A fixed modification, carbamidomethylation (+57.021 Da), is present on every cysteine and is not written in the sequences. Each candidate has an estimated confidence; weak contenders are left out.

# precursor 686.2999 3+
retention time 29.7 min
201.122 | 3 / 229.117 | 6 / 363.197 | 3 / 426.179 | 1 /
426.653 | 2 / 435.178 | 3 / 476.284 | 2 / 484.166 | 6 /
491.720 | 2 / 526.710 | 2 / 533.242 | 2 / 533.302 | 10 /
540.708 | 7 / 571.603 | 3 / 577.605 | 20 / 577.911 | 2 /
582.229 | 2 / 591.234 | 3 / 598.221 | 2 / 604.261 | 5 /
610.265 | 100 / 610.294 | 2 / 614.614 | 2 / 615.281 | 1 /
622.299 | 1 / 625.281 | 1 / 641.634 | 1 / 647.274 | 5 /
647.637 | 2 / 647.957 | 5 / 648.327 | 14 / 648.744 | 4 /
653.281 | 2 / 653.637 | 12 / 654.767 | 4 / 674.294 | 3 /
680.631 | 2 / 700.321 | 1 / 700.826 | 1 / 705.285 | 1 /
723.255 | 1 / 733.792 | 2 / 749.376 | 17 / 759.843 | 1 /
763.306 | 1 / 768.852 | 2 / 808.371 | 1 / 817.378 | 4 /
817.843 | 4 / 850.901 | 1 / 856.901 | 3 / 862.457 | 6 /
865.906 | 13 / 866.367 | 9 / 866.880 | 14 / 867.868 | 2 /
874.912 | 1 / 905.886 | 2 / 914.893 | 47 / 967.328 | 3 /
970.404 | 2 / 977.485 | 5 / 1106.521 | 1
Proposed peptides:
1) VEPPHS(+79.97)SHEDLTDGLSTR | tentative
2) VEPPHSS(+79.97)HEDLTDGLSTR | tentative
Protein match: Transmembrane protein 94 (TMEM94, Q12767) | Residues: 439-456 | Protein's organism: Homo sapiens
Fragment ions, taking the likeliest candidate:
  610.27 y16^3
  914.89 y16^2
  749.38 y7
  648.33 y6
  865.91 y16-H3PO4^2
  653.64 prec-H3PO4^3
  533.30 y5
  866.37 y15^2
  540.71 b9^2
  862.46 y8
  229.12 b2
  977.49 y9
  817.38 y15-H3PO4^2
  654.77 b11^2
  817.84 y14^2
  201.12 a2
  363.20 y3
  577.91 y15^3
  905.89 y16-H2O^2
  598.22 b10^2
  970.40 y17-H2O^2
  476.28 y4
  768.85 y14-H3PO4^2
  680.63 prec-NH3^3
  491.72 b9-H3PO4^2
  653.28 y17^3
  723.26 int(PPHS(+79.97)SH)
  1106.52 y10
  705.29 b12^2
  622.30 y11^2
  700.83 y13-H3PO4^2 13C
  700.32 y13-H3PO4^2

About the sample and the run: The sample analysed here came from Homo sapiens. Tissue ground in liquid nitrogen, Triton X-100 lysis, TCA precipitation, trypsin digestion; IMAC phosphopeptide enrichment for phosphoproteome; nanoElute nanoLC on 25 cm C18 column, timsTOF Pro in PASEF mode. For digestion, trypsin was used.